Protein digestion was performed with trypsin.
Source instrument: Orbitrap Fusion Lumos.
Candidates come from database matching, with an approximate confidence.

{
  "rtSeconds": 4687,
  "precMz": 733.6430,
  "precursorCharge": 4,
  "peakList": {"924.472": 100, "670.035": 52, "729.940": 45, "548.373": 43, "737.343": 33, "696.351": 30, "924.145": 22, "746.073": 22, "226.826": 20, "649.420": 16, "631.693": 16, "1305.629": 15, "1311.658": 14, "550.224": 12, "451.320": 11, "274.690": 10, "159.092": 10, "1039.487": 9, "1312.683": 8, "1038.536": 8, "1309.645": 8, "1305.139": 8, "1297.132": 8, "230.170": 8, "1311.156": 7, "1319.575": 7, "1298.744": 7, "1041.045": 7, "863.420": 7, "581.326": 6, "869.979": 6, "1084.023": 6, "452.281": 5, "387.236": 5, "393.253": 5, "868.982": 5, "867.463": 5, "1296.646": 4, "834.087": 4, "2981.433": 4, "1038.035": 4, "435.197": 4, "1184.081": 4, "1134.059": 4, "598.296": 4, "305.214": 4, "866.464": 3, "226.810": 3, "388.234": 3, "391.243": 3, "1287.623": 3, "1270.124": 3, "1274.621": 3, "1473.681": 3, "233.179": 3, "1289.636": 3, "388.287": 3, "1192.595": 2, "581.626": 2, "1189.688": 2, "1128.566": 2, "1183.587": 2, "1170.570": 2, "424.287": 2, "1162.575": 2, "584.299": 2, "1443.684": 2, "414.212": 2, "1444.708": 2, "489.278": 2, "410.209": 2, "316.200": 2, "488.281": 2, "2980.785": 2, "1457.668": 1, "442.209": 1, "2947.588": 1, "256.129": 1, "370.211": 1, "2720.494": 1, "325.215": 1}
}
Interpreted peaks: y1 +K(tmtpro) at 451.320, y2 +P at 548.373, y2 2+ at 274.690, y3 +T at 649.420, y3 2+ at 325.215, y8 at 1189.688, y10 2+ +LR at 729.940, y12 2+ +YD at 868.982, y13 3+ +R at 631.693, y14 3+ +D at 670.035, y16 3+ +LD at 746.073, b1 +(tmtpro)-F at 452.281, b2 +E at 581.326, b3 +D at 696.351, b6 +LDD at 1039.487, b7 2+ +R at 598.296, b9 +YD at 1473.681, b9 2+ at 737.343, b11 3+ +LR at 581.626, b17 2+ at 1192.595, b11-NH3 2+ at 863.420, b15-NH3 2+ at 1084.023, b17-H2O 2+ at 1183.587, b17-NH3 2+ at 1184.081, a1 at 424.287, internal-PSA at 256.129, internal-DRY at 435.197, internal-PSAW at 442.209, internal-DDRY at 550.224, imm. W at 159.092, cleaved tag at 305.214
Shortlist: {"(tmtpro)-FEDLDDRYDLRPSAWVTPK(tmtpro)": "99%"}
Molecular formula: C121[13C]14H205N29[15N]4O39 | Precursor mass error: +0.2 ppm | Matched intensity: 52% | Cleavages seen: 11 of 18